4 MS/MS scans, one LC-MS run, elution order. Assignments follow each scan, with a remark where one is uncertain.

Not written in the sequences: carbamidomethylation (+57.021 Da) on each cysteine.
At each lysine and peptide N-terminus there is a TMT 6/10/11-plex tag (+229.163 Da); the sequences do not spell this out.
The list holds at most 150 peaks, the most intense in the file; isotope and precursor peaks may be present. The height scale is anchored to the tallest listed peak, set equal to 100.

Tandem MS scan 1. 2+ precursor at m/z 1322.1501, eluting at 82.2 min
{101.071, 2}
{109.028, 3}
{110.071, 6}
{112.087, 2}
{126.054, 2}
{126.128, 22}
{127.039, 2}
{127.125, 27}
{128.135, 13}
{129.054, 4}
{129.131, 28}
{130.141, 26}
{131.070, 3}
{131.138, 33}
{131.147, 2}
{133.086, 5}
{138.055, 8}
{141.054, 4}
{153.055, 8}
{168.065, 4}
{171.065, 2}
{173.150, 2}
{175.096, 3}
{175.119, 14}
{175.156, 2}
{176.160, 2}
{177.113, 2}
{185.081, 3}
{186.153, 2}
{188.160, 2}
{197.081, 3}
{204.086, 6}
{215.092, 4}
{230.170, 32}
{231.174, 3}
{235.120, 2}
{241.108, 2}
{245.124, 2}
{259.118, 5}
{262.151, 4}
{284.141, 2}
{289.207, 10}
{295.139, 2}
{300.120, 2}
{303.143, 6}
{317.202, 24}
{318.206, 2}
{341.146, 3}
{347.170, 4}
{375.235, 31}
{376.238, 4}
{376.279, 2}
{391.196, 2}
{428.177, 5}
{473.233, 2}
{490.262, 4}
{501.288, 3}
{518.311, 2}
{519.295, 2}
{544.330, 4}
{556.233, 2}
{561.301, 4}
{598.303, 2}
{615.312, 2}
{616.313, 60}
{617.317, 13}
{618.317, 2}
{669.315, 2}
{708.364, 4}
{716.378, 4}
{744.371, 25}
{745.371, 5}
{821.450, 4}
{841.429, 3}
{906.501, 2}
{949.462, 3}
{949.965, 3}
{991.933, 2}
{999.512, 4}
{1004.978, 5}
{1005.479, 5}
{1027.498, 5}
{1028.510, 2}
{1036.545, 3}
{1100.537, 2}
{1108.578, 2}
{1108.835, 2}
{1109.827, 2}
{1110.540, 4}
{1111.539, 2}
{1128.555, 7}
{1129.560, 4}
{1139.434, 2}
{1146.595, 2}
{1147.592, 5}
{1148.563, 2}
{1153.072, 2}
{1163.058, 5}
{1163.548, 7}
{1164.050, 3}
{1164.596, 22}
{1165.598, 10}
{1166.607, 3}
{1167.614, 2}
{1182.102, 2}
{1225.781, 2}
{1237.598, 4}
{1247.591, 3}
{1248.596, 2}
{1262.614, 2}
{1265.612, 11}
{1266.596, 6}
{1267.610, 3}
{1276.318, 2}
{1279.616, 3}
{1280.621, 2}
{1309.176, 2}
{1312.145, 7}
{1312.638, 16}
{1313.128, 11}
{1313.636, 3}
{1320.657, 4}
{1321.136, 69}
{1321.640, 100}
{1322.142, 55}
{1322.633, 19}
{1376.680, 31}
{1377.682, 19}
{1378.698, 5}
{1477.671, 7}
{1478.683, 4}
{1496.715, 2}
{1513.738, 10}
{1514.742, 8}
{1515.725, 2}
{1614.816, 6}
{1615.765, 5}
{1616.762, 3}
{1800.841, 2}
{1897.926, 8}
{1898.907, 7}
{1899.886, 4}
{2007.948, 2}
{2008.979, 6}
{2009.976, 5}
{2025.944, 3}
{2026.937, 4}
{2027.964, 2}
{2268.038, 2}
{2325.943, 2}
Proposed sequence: SPSDQPWTHPDQSQLFADLSR via the M+2 peak (99%)
Modified residues: only the fixed ones; Molecular formula: C113[13C]4H174N31[15N]O38; Calculated monoisotopic mass: 2640.2771 Da; Observed mass: 2642.286 Da (M+2 peak)
Peak labels:
101.071	Imm-Q
110.071	Imm-H
112.087	Imm-R-NH3
126.128	reporter ion
127.125	reporter ion
128.135	reporter ion
129.131	reporter ion
130.141	reporter ion
131.138	reporter ion
131.147	reporter ion
175.119	y1
230.170	tag ion
231.174	tag ion isotope
235.120	int HP
245.124	y2-NH3
262.151	y2
284.141	int PW
289.207	a1
300.120	int PSD
317.202	b1
318.206	b1 isotope
341.146	int DQP
375.235	y3
376.238	y3 isotope
428.177	int PSDQ
473.233	y4-NH3
490.262	y4
501.288	b3
556.233	int PDQSQ
561.301	y5
598.303	b4-H2O
616.313	b4
617.317	b4 isotope
618.317	b4 2nd isotope
669.315	int PDQSQL
708.364	y6
716.378	a5
744.371	b5
745.371	b5 isotope
821.450	y7
841.429	b6
949.462	y16 2+
949.965	y16 2+ isotope
999.512	a7
1004.978	y17-NH3 2+
1005.479	y17-NH3 2+ isotope
1027.498	b7
1028.510	b7 isotope
1036.545	y9
1110.540	b8-H2O
1111.539	b8-H2O isotope
1128.555	b8
1129.560	b8 isotope
1146.595	y10-H2O
1147.592	y10-NH3
1163.058	y20 2+
1164.596	y10
1165.598	y10 isotope
1166.607	y10 2nd isotope
1167.614	y10 3rd isotope
1247.591	b9-H2O
1248.596	b9-H2O isotope
1262.614	y11-NH3
1265.612	b9
1279.616	y11
1280.621	y11 isotope
1312.145	precursor-H2O 2+
1312.638	precursor-NH3 2+
1321.136	precursor 2+
1321.640	precursor 2+ isotope
1322.142	precursor 2+ 2nd isotope
1322.633	precursor 2+ 3rd isotope
1376.680	y12
1377.682	y12 isotope
1477.671	b11
1478.683	b11 isotope
1496.715	y13-NH3
1513.738	y13
1514.742	y13 isotope
1800.841	y15
1897.926	y16
2007.948	y17-H2O
2008.979	y17-NH3
2009.976	y17-NH3 isotope
2025.944	y17
2026.937	y17 isotope

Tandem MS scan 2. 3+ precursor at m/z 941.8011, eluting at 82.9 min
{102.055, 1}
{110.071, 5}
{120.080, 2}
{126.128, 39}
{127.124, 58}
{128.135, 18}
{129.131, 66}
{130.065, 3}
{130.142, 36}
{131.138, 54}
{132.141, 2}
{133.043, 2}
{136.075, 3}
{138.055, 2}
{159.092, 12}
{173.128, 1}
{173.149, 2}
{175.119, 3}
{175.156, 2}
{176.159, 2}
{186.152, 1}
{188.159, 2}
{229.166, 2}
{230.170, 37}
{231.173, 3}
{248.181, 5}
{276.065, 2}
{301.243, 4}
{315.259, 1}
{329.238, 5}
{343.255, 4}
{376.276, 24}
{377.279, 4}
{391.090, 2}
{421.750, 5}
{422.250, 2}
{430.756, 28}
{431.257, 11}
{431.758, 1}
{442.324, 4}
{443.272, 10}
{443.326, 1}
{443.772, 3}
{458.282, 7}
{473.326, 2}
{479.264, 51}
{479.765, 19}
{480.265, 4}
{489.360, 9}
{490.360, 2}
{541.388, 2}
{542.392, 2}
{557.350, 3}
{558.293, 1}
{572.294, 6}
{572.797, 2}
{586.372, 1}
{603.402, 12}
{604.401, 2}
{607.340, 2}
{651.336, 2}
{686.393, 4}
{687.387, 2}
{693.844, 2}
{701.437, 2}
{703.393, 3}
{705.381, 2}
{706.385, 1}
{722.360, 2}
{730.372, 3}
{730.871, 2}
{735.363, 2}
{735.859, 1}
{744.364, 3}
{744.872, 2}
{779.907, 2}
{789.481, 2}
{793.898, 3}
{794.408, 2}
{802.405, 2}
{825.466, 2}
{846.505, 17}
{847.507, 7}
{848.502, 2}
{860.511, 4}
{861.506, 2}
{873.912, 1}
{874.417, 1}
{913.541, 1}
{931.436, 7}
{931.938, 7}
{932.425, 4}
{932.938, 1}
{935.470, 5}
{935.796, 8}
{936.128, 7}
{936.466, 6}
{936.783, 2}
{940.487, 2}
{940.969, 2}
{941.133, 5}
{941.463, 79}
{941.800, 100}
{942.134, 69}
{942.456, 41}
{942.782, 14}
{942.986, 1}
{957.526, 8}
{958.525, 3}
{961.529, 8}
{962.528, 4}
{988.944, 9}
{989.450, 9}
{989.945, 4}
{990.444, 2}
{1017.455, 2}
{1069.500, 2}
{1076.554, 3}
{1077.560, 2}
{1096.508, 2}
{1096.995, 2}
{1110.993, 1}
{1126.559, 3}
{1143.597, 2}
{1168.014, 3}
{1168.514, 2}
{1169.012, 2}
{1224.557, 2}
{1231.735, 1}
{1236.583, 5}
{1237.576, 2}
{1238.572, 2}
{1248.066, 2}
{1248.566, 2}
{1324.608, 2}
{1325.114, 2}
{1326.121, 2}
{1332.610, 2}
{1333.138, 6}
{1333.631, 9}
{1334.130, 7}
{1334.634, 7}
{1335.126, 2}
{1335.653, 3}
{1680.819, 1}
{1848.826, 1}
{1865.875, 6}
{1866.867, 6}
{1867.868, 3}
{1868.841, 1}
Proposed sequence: VEVERN[Deamidated]GEWGTVCDDGWNLK via the M+1 peak (90%)
Modified residues: deamidation on N6; Molecular formula: C117[13C]8H190N30[15N]2O40S; Calculated monoisotopic mass: 2821.3747 Da; Protein's organism: Bos taurus; Observed mass: 2822.381 Da (M+1 peak)
Peak labels:
102.055	Imm-E
126.128	reporter ion
127.124	reporter ion
128.135	reporter ion
129.131	reporter ion
130.142	reporter ion
131.138	reporter ion
132.141	reporter ion isotope
133.043	Imm-C(cam)
159.092	Imm-W
230.170	tag ion
231.173	tag ion isotope
276.065	int CD
301.243	a1
329.238	b1
376.276	y1
377.279	y1 isotope
391.090	int CDD
421.750	b5 2+
422.250	b5 2+ isotope
458.282	b2
479.264	b6 2+
479.765	b6 2+ isotope
480.265	b6 2+ 2nd isotope
489.360	y2
490.360	y2 isotope
557.350	b3
572.294	b8 2+
572.797	b8 2+ isotope
586.372	y3-NH3
603.402	y3
604.401	y3 isotope
686.393	b4
693.844	b10 2+
735.363	b11-H2O 2+
735.859	b11-H2O 2+ isotope
744.364	b11 2+
744.872	b11 2+ isotope
789.481	y4
793.898	b12 2+
825.466	b5-NH3
846.505	y5
847.507	y5 isotope
873.912	b13 2+
874.417	b13 2+ isotope
931.436	b14 2+
931.938	b14 2+ isotope
935.470	precursor-H2O 3+
941.463	precursor 3+
941.800	precursor 3+ isotope
942.134	precursor 3+ 2nd isotope
957.526	b6
958.525	b6 isotope
961.529	y6
962.528	y6 isotope
988.944	b15 2+
989.450	b15 2+ isotope
989.945	b15 2+ 2nd isotope
990.444	b15 2+ 3rd isotope
1017.455	b16 2+
1076.554	y7
1077.560	y7 isotope
1126.559	b8-NH3
1143.597	b8
1236.583	y8
1237.576	y8 isotope
1238.572	y8 2nd isotope
1848.826	y14-NH3
1865.875	y14
1866.867	y14 isotope
1867.868	y14 2nd isotope

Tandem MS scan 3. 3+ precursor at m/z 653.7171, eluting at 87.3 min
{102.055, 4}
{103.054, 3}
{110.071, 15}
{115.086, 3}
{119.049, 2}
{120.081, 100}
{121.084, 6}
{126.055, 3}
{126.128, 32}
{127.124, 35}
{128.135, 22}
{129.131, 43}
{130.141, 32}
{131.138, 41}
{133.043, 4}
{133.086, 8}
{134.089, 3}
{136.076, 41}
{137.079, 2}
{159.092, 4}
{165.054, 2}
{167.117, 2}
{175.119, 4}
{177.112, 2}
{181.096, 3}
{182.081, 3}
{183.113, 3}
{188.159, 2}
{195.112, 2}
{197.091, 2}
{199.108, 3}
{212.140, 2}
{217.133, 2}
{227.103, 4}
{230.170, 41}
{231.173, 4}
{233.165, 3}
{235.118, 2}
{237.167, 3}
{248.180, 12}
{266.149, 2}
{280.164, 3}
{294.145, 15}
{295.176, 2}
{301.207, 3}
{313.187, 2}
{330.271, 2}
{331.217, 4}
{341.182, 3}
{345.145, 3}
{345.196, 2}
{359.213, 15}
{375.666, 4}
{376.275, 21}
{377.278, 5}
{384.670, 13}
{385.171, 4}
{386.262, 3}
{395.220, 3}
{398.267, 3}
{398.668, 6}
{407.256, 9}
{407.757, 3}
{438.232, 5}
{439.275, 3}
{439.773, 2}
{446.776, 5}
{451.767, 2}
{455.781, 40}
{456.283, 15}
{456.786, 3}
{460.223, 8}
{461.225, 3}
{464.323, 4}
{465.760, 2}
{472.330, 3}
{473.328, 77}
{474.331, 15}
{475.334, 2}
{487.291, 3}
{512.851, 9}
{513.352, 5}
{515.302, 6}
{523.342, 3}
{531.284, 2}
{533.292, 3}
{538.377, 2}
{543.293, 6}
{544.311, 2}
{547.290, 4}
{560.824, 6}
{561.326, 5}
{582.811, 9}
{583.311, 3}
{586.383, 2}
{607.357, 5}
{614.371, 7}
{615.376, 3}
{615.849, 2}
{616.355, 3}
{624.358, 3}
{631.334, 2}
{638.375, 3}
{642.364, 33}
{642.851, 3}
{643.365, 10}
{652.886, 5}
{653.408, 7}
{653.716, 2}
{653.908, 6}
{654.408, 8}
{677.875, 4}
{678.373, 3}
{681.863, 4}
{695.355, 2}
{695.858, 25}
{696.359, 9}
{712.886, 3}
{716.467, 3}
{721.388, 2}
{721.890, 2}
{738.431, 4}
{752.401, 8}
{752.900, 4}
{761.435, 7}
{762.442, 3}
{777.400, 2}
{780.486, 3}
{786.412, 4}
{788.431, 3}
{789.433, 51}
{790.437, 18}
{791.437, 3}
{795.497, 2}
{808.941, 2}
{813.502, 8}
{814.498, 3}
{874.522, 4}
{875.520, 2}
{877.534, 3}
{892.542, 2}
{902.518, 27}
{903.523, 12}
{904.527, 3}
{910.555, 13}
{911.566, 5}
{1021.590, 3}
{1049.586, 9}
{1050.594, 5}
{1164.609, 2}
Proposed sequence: no confident match
Observed mass: 1958.129 Da

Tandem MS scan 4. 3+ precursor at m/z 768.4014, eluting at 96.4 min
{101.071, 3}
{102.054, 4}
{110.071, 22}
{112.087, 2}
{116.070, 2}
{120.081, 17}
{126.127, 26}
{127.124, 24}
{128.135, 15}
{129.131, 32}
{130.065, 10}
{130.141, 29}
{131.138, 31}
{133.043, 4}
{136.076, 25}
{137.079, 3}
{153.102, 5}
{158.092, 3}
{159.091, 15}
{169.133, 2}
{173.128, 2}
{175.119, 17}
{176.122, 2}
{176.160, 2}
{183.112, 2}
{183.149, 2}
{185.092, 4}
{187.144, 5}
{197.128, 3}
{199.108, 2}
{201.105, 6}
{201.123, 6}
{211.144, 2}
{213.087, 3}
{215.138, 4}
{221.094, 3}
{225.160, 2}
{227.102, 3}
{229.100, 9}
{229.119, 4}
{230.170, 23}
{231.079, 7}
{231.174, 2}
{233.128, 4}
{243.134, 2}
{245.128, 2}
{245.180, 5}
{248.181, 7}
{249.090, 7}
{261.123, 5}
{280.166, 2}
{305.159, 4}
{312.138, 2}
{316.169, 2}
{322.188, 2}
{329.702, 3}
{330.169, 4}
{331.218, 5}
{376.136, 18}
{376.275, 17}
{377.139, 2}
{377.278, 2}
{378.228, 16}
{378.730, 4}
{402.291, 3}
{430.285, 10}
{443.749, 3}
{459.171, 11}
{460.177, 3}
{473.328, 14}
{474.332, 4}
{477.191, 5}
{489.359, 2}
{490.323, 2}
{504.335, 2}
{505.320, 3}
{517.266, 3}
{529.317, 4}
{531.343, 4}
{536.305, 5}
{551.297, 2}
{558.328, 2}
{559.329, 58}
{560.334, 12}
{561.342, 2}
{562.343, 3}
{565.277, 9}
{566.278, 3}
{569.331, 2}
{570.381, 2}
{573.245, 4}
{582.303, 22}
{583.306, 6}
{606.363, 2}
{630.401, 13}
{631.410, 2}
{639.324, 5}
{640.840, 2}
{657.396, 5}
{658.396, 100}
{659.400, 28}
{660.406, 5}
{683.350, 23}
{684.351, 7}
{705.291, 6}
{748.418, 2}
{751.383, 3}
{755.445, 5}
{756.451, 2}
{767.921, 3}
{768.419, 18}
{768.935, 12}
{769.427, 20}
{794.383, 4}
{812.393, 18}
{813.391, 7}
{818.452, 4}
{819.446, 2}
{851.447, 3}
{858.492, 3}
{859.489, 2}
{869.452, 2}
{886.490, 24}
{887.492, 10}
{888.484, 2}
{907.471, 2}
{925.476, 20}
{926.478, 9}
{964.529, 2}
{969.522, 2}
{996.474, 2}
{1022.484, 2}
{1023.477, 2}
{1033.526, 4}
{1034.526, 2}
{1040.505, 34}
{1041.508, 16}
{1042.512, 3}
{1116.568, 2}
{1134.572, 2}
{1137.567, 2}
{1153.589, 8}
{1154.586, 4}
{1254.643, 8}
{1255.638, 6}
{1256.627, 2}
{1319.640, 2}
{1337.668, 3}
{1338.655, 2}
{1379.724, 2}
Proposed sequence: TVEVPMM[Oxidation]SIGDLVTPYFR via the M+3 peak (99%)
Modified residues: oxidation on M7; Molecular formula: C101[13C]4H167N22[15N]O30S2; Calculated monoisotopic mass: 2299.1795 Da; Protein's organism: Bos taurus; Observed mass: 2302.182 Da (M+3 peak)
Peak labels:
102.054	Imm-E
112.087	Imm-R-NH3
120.081	Imm-F
126.127	reporter ion
127.124	reporter ion
128.135	reporter ion
129.131	reporter ion
130.141	reporter ion
131.138	reporter ion
136.076	Imm-Y
137.079	Imm-Y isotope
158.092	y1-NH3
169.133	int VP-CO
173.128	int SI-CO
175.119	y1
176.122	y1 isotope
183.112	int SI-H2O
197.128	int VP
199.108	int TP
201.105	int PM-CO
201.123	int SI
229.100	int PM
229.119	int VE
230.170	tag ion
231.174	tag ion isotope
233.128	int PY-CO
261.123	int PY
305.159	y2-NH3
322.188	y2
331.218	b1
376.136	int PMM[Oxidation]
377.139	int PMM[Oxidation] isotope
402.291	a2
430.285	b2
559.329	b3
560.334	b3 isotope
561.342	b3 2nd isotope
562.343	b3 3rd isotope
565.277	y4-NH3
566.278	y4-NH3 isotope
582.303	y4
583.306	y4 isotope
630.401	a4
631.410	a4 isotope
658.396	b4
659.400	b4 isotope
660.406	b4 2nd isotope
683.350	y5
684.351	y5 isotope
755.445	b5
756.451	b5 isotope
858.492	a6
859.489	a6 isotope
886.490	b6
887.492	b6 isotope
969.522	b7-CH4SO
1033.526	b7
1034.526	b7 isotope

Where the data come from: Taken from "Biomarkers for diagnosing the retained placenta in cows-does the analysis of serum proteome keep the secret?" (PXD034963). Organism of origin: Bos taurus. Conditions of this sample: material: serum; time: 12-24 h after calving; mixed groups: retained placenta and physiologic puerperium samples plus pooled internal standard. The digesting enzyme was trypsin. The peptides were measured on Q Exactive.